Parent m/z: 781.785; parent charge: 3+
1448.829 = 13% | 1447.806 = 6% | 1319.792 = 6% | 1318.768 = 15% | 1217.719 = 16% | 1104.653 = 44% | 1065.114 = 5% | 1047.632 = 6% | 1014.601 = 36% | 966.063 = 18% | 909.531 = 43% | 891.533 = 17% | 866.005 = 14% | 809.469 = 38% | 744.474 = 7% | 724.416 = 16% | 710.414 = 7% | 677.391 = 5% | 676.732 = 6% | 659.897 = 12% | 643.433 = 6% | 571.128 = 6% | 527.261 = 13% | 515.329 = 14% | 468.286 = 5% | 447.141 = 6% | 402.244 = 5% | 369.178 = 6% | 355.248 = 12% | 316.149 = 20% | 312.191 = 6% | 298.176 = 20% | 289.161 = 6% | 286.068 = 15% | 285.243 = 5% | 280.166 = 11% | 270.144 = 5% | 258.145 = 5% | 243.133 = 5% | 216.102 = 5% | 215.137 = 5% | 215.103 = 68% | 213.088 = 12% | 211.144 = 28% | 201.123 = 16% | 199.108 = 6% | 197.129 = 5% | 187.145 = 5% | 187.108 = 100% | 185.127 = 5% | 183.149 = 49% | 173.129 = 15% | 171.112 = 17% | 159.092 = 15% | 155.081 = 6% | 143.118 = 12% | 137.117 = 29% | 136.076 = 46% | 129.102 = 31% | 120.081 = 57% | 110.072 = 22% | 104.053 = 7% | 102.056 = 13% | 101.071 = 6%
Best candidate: DVTPLSLGIETLGGVFTKLINR [secure, 99%]
Formula: C106H179N27O32
Matched intensity: 74%
Cleavages seen: 17 of 21
Protein: Stress-70 protein, mitochondrial (HSPA9, P38646)
Residues: 439-460
Observed mass: 2342.333 Da
Fragment assignments:
- Imm-E, 102.056
- Imm-F, 120.081
- internal-LG-CO, 143.118
- internal-LG, 171.112
- internal-VT-CO, 173.129
- internal-PL-CO, 183.149
- a2, 187.108
- internal-TL-CO, 187.145
- internal-TL-H2O, 197.129
- internal-TP, 199.108
- internal-VT, 201.123
- internal-PL, 211.144
- b2, 215.103
- internal-TL, 215.137
- internal-IE, 243.133
- internal-SLG, 258.145
- internal-VTP-H2O, 280.166
- y2, 289.161
- internal-VTP, 298.176
- internal-TPL, 312.191
- b3, 316.149
- y3, 402.244
- y4, 515.329
- y5, 643.433
- y12++, 659.897
- y19+++, 676.732
- y20+++, 710.414
- y13++, 724.416
- y6, 744.474
- y15++, 809.469
- y16++, 866.005
- y7, 891.533
- y17++, 909.531
- y18++, 966.063
- y19++, 1014.601
- y9, 1047.632
- y20++, 1065.114
- y10, 1104.653
- y11, 1217.719
- y12, 1318.768
- y13, 1447.806

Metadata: The biological source of the sample is Homo sapiens. Fragment ions were generated by HCD.